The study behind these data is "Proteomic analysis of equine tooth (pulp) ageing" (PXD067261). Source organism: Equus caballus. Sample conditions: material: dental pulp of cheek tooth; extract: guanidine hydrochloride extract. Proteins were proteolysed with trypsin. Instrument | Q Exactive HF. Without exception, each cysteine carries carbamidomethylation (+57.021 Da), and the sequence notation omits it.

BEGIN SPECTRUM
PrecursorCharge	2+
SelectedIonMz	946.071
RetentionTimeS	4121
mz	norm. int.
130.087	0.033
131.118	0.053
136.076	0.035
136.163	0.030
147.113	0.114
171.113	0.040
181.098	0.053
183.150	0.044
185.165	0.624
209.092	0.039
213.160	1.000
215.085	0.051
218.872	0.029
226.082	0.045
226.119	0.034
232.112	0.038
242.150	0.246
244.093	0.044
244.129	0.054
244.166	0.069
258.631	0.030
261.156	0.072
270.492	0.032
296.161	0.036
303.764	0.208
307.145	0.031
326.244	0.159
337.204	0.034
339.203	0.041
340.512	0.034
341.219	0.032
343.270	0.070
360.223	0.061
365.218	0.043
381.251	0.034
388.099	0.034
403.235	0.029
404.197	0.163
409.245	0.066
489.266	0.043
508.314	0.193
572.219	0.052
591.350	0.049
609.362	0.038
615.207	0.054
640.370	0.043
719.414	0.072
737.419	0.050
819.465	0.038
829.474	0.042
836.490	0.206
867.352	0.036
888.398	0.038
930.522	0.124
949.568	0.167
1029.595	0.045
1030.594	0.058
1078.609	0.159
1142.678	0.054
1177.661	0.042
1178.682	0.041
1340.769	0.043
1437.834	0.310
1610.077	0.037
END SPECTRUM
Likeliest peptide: IVLQPPTIVTQVIEVNK
Posterior probability: 99%
Formula: C87H151N21O25 | Intensity explained: 61% | Bonds covered: 12 of 16 | Protein: Collagen alpha-3(VI) chain (COL6A3, A0A5F5PTP6) | Organism: Equus caballus | Order not shown by the fragments: I1-V2, P6-T7, Q11-I13
Ions assigned: y1-NH3 130.09, y1 147.11, a2 185.17, b2 213.16, int. QP 226.12, int. LQ 242.15, y2-NH3 244.13, y2 261.16, int. PPT 296.16, b3 326.24, int. LQP 339.20, int. VLQ 341.22, y3 360.22, int. PPTI 409.25, y4 489.27, int. PPTIV 508.31, int. PPTIVT 609.36, int. PTIVTQ 640.37, y13^2+ 719.41, y7 829.47, y8 930.52, y9 1029.60, y10 1142.68, y12 1340.77, y13 1437.83